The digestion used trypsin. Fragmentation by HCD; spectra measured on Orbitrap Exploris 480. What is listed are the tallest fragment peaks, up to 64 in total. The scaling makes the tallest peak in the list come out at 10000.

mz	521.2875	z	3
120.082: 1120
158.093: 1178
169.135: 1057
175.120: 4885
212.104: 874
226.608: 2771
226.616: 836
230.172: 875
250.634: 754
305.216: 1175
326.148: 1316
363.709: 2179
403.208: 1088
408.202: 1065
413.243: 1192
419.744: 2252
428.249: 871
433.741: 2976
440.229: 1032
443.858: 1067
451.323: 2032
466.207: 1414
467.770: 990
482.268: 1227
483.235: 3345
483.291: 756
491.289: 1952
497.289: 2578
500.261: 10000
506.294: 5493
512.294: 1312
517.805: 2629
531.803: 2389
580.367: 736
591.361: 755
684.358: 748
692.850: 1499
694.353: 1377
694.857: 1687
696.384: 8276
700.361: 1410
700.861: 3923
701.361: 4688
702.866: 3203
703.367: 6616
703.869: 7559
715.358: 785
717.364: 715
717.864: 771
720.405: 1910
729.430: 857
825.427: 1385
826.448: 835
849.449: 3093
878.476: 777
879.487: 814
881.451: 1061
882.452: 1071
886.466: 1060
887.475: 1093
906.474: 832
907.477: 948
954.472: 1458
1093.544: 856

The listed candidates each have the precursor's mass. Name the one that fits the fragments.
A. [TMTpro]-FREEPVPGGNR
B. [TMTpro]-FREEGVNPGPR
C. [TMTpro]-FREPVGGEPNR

A, that is, [TMTpro]-FREEPVPGGNR. How many b and y ions match? 10 for A, 5 for B and 3 for C.

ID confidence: 99%
Interpreted peaks:
m/z 120.082: immonium F
m/z 158.093: y1-17
m/z 175.120: y1
m/z 212.104: int. PGG
m/z 250.634: y5^2+
m/z 305.216: tag ion
m/z 326.148: int. PGGN
m/z 403.208: y4
m/z 433.741: b4^2+
m/z 482.268: b5^2+
m/z 483.235: y5-17
m/z 500.261: y5
m/z 531.803: b6^2+
m/z 591.361: b2-17
m/z 696.384: y7
m/z 720.405: b3-17
m/z 825.427: y8
m/z 849.449: b4-17
m/z 954.472: y9
m/z 1093.544: y10-17